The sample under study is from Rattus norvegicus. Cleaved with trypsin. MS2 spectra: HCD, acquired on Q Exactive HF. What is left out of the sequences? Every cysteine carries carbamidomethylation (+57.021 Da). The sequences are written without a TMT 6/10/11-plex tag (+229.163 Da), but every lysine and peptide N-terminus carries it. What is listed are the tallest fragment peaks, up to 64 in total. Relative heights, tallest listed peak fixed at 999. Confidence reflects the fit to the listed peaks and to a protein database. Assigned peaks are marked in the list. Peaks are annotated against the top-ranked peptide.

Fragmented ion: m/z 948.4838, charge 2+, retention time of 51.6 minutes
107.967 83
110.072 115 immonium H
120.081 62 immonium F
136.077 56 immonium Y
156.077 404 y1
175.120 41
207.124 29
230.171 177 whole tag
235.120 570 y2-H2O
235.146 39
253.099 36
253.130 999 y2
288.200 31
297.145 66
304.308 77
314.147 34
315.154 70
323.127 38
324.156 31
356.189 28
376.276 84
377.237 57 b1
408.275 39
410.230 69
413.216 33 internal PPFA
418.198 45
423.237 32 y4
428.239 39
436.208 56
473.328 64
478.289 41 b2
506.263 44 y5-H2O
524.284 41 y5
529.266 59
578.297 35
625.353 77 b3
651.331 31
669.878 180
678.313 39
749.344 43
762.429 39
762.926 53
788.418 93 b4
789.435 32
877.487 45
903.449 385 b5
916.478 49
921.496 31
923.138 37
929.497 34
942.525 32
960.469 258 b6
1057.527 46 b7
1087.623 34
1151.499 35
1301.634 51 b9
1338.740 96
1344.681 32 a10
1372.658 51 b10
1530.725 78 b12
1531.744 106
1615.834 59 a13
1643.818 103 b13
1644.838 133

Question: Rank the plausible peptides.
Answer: FTFYDGPPFATGLPH (prob. 99%)

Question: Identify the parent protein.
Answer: Isoleucine--tRNA ligase, cytoplasmic (Iars1, F1LS86), residues 41 to 55.